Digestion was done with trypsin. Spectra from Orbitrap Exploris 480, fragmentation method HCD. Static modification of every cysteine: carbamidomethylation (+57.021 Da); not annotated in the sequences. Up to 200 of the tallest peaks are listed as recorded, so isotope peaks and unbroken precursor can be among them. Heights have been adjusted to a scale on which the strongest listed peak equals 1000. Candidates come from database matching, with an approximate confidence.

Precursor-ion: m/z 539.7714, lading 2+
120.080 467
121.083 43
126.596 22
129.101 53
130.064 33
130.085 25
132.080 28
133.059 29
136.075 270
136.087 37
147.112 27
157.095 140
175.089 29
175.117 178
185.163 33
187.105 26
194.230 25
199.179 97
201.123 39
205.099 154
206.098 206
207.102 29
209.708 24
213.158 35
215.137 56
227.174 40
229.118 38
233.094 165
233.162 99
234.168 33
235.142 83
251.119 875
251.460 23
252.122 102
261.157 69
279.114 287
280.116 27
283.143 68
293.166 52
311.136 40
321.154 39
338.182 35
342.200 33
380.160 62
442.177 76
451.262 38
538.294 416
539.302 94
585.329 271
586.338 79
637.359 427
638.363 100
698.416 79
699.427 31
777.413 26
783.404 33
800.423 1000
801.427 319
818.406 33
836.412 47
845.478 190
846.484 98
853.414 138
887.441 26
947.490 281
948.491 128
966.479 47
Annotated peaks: y1+ = 175.12, y2+ = 338.18, y3+ = 451.26, y5+ = 637.36, y6+ = 800.42, y7+ = 947.49, b2+ = 279.11, b3+ = 442.18, y2-NH3+ = 321.15, y6-NH3+ = 783.40, a2+ = 251.12, VS internal = 187.11, SL internal = 201.12, FY-CO internal = 283.14, FY internal = 311.14, immonium F = 120.08, immonium Y = 136.08, immonium F M+1 = 121.08, a2+ M+1 = 252.12, b2+ M+1 = 280.12, y5+ M+1 = 638.36, y6+ M+1 = 801.43, y7+ M+1 = 948.49
What it could be:
* MFYVSLYR (confidence 99%)
Elemental formula: C52H75N11O12S
Mass error: -3.2 ppm
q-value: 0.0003
Order not fixed by the main ion series: V4-S5